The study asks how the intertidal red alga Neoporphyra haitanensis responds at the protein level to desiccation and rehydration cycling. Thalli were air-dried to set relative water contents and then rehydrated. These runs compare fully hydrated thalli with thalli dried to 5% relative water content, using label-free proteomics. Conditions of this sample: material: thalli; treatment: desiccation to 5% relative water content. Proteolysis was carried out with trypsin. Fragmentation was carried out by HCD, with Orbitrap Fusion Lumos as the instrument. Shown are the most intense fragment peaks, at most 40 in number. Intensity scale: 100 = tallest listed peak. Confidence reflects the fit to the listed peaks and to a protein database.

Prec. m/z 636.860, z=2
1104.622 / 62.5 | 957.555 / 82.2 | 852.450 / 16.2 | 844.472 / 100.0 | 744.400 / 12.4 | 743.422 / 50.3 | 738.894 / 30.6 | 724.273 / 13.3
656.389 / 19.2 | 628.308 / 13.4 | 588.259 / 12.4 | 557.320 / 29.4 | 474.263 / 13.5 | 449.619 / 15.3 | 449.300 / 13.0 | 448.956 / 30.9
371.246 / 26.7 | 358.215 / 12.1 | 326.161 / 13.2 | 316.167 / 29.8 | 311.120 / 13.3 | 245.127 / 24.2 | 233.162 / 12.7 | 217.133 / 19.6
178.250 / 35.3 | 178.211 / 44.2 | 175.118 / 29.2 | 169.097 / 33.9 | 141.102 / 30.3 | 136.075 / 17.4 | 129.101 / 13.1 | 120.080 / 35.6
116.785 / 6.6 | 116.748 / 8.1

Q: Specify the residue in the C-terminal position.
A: R = arginine.

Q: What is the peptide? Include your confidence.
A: APFLTSVWPVR, 0.99

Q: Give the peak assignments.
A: 175.118 [y1], 557.320 [y4], 656.389 [y5], 743.422 [y6], 844.472 [y7], 957.555 [y8], 1104.622 [y9], 169.097 [b2], 316.167 [b3], 141.102 [a2], 217.133 [PF-CO internal], 245.127 [PF internal], 358.215 [PFL internal], 120.080 [immonium F]

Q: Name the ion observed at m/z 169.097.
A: The ion at m/z 169.097 is b2, corresponding to the first 2 residues (AP), charge 1+.

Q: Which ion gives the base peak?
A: The peak at m/z 844.472 comes from y7, that is, the last 7 residues (TSVWPVR), charge 1+.

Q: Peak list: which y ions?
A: y1, y4, y5, y6, y7, y8 and y9.